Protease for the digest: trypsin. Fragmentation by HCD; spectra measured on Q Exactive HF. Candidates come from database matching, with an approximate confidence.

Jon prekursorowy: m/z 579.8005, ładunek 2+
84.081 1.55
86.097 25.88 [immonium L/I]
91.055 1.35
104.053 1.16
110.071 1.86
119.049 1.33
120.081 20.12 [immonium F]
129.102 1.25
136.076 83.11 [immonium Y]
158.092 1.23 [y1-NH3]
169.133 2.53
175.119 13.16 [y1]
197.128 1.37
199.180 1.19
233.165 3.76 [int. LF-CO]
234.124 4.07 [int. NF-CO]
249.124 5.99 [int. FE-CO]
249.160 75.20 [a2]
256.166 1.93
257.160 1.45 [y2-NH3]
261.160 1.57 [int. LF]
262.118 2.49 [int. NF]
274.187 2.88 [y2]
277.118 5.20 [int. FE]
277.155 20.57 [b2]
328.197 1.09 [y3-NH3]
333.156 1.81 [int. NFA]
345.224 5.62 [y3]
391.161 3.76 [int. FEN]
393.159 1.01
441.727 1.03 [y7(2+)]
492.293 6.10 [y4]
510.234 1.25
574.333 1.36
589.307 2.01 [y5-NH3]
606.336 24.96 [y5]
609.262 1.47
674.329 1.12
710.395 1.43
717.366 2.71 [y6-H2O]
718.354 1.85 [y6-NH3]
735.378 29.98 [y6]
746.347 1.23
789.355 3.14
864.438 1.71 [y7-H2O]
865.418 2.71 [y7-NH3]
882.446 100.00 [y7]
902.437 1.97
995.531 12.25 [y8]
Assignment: YLFENFAVR
Certainty: 0.99
Mods: none
Error: -0.4 ppm
Explained intensity: 94%
Cleavages seen: 8 of 8
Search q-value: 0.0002
Observed mass: 1157.586 Da